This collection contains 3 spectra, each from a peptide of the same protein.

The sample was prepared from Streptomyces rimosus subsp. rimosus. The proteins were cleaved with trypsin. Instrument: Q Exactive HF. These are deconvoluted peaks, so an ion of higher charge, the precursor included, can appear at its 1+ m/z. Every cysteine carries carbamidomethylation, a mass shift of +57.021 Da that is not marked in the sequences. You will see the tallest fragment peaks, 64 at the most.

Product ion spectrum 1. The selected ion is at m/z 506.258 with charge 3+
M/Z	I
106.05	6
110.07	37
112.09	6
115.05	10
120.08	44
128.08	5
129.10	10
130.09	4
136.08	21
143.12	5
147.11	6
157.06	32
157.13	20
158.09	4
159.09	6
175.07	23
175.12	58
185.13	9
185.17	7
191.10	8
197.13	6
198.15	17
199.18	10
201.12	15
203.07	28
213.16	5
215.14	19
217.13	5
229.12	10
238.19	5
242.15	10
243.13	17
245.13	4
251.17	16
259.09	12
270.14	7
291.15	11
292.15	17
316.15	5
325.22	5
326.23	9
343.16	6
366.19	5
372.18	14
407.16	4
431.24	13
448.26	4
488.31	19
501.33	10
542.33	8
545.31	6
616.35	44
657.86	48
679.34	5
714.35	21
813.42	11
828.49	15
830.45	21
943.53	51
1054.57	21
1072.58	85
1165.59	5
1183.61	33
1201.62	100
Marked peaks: y1 +R at 175.12; y4 +AVR at 501.33; y4^2 at 251.17; y5 +D at 616.35; y6^2 +D at 366.19; y7 +V at 830.45; y8 +L at 943.53; y9 +E at 1072.58; y10 +E at 1201.62; y11^2 +L at 657.86; b2 +SD at 203.07; b3 +L at 316.15; y1-NH3 at 158.09; y6-NH3 at 714.35; y7-NH3 at 813.42; y9-H2O at 1054.57; y10-H2O at 1183.61; a2 at 175.07; internal LV-CO at 185.17; internal DL-CO at 201.12; internal LV at 213.16; internal LE-CO at 215.14; internal DL at 229.12; internal LE at 243.13; internal EE at 259.09; internal LEE at 372.18; imm. R-NH3 at 112.09
Putative peptide: SDLEELVDDAVRR (confidence 99%)

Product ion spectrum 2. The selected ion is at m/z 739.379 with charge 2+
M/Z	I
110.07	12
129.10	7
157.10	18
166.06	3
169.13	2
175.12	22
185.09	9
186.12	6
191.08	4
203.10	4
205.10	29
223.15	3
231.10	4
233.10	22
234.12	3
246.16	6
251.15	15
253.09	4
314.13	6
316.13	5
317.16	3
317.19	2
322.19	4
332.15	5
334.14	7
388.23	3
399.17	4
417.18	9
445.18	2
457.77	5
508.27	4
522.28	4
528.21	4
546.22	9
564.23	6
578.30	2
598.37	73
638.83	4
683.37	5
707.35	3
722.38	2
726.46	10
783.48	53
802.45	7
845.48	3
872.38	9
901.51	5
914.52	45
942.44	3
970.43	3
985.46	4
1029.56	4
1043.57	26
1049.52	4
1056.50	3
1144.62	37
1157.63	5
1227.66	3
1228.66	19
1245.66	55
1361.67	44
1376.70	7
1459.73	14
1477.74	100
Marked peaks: y1 +R at 175.12; y2 +A at 246.16; y3 +A at 317.19; y4 +A at 388.23; y6 +PL at 598.37; y7 +K at 726.46; y8 +G at 783.48; y9 +M at 914.52; y9^2 at 457.77; y10 +E at 1043.57; y10^2 at 522.28; y11 +T at 1144.62; y12 +T at 1245.66; y13 +M at 1376.70; b2 +TM at 233.10; b3 +T at 334.14; b5 +TE at 564.23; y12-H2O at 1227.66; b3-H2O at 316.13; b4-H2O at 417.18; b5-H2O at 546.22; a2 at 205.10; parent at 1477.74; internal TT-H2O at 185.09; internal GK at 186.12; internal TT at 203.10; internal TE at 231.10; internal TTE-H2O at 314.13; internal MGK at 317.16; internal TTE at 332.15
Putative peptide: TMTTEMGKPLAAAR (confidence 99%)

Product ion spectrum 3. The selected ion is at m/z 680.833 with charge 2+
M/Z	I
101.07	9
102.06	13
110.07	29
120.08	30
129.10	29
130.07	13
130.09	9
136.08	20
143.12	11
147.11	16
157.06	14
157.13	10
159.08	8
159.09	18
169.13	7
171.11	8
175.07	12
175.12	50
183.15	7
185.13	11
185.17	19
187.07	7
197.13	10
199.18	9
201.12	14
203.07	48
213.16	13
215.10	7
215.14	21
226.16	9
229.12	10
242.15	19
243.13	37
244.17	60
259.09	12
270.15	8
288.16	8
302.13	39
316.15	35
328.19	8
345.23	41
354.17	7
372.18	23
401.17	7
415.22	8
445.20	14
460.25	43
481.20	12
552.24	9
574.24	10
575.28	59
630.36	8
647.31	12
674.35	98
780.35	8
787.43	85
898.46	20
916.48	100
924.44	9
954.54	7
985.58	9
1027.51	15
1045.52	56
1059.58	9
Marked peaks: y1 +R at 175.12; y3 +AV at 345.23; y4 +D at 460.25; y5 +D at 575.28; y6 +V at 674.35; y7 +L at 787.43; y8 +E at 916.48; y9 +E at 1045.52; b2 +SD at 203.07; b3 +L at 316.15; b4 +E at 445.20; b5 +E at 574.24; y8-H2O at 898.46; y9-H2O at 1027.51; a2 at 175.07; a3 at 288.16; internal AV-CO at 143.12; internal DA-CO at 159.08; internal AV at 171.11; internal LV-CO at 185.17; internal DA at 187.07; internal DL-CO at 201.12; internal LV at 213.16; internal VD at 215.10; internal LE-CO at 215.14; internal DL at 229.12; internal LE at 243.13; internal EE at 259.09; internal LVD at 328.19; internal LEE-H2O at 354.17; internal LEE at 372.18; internal VDDA at 401.17; imm. E at 102.06
Putative peptide: SDLEELVDDAVR (confidence 99%)

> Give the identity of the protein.
Succinate-semialdehyde dehydrogenase (NADP(+)) 1 (gabD1, A0ABY3YVQ3).

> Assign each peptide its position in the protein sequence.
TMTTEMGKPLAAAR (68-81), SDLEELVDDAVR (317-328), SDLEELVDDAVRR (317-329).

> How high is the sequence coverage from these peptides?
covered=27; length=463 residues; coverage=6%